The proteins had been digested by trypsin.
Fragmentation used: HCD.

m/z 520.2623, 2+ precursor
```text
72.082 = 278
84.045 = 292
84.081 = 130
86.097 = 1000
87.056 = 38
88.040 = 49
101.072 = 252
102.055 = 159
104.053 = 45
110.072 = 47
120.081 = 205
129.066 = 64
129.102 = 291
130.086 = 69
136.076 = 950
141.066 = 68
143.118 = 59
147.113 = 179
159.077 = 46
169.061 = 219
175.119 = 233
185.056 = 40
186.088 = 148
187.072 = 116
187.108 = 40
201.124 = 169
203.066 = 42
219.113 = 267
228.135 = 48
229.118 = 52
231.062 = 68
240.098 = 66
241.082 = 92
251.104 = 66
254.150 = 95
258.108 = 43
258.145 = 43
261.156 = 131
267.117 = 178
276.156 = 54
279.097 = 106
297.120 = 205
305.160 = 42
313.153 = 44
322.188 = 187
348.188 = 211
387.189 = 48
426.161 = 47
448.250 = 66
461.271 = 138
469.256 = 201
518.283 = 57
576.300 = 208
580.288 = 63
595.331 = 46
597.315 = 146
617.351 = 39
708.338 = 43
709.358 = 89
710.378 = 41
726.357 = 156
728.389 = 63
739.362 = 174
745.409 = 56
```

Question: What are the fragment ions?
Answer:
- 147.113: y(1) +K
- 276.156: y(2) +E
- 518.283: y(4) +LE
- 617.351: y(5) +V
- 745.409: y(6) +Q
- 129.102: y(1)-H2O
- 130.086: y(1)-NH3
- 258.145: y(2)-H2O
- 387.189: y(3)-H2O
- 728.389: y(6)-NH3
- 267.117: a(2)
- 72.082: V immonium
- 84.045: E-H2O immonium
- 84.081: K-NH3 immonium
- 86.097: L/I immonium
- 101.072: Q immonium
- 102.055: E immonium
- 104.053: M immonium
- 136.076: Y immonium

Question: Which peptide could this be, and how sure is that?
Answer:
- YMQVLEEK (strong, 95%)
Likely interfering peptide: EGIYDISNK, 2+, precursor 519.76. Ions: b(2) 187.072, y(2) 261.156, y(3) 348.188, y(4) 461.271, y(5) 576.300, y(6) 739.362